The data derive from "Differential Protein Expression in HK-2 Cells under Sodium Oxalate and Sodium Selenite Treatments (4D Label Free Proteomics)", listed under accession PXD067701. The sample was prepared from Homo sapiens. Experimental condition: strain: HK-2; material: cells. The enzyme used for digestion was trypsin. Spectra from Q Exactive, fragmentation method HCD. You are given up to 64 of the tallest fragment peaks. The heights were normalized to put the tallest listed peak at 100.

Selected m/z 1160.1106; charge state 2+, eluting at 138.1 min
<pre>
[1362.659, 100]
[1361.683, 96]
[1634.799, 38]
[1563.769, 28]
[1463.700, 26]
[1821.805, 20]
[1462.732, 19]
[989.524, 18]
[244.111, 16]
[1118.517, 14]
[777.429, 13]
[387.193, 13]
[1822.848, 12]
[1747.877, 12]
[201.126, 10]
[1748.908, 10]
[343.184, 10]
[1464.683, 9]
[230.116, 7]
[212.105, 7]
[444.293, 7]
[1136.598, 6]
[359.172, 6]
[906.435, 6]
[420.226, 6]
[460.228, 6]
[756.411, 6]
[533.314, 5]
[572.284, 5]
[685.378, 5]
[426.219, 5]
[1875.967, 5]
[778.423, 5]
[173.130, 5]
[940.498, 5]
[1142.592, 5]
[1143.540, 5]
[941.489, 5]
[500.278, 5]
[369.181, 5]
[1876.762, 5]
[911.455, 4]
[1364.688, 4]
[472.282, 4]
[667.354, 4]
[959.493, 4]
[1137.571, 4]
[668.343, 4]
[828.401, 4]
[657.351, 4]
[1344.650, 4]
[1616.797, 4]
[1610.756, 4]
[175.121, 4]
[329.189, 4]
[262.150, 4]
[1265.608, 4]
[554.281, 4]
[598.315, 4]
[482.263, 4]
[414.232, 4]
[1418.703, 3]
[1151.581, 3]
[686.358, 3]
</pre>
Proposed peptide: GWVTQIATTPQFPDMILSASR, secure
Modified residues: none
Elemental formula: C104H163N27O31S
Cleavages seen: 14 of 20
Species: Homo sapiens
Annotation: 173.13 -> int. VT-CO, 175.12 -> y1+, 201.13 -> int. VT, 244.11 -> b2+, 262.15 -> y2+, 414.23 -> int. TQIA, 420.23 -> y4+, 426.22 -> b4-H2O+, 533.31 -> y5+, 554.28 -> b5-H2O+, 572.28 -> b5+, 667.35 -> b6-H2O+, 668.34 -> b6-NH3+, 685.38 -> b6+, 756.41 -> b7+, 777.43 -> y7+, 940.50 -> b9-H2O+, 941.49 -> b9-NH3+, 989.52 -> y9+, 1136.60 -> y10+, 1151.58 -> precursor-NH3++, 1344.65 -> y12-NH3+, 1361.68 -> y12+, 1462.73 -> y13+, 1563.77 -> y14+, 1616.80 -> y15-H2O+, 1634.80 -> y15+, 1747.88 -> y16+, 1875.97 -> y17+